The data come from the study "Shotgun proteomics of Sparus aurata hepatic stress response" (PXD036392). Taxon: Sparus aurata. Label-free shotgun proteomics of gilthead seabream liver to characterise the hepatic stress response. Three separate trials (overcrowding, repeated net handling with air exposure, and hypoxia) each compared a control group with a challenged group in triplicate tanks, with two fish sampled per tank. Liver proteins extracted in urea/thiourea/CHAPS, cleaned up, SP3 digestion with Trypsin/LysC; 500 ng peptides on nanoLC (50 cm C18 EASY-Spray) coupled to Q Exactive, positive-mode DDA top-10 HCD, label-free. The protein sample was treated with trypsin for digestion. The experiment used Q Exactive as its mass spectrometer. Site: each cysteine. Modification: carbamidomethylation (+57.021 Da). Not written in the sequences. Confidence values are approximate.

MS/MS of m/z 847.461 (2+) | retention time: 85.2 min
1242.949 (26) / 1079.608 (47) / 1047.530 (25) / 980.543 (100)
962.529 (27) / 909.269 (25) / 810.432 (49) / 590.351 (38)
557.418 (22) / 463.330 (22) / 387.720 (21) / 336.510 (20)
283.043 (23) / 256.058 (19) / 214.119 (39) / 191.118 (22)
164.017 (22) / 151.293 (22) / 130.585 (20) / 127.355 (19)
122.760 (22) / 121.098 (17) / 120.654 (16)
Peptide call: VNNSSLVGLGYTQTLK (high)
Theoretical neutral mass: 1692.9046 Da
Intensity explained: 45%
Precursor neutral mass: 1692.907 Da
Order not shown by the fragments: V1-N2, N3-L6, G8-L9, G10-Y11, T12-K16
Annotation: 980.543 y9, 810.432 y7, 1079.608 y10, 214.119 b2, 590.351 y5, 962.529 y9-18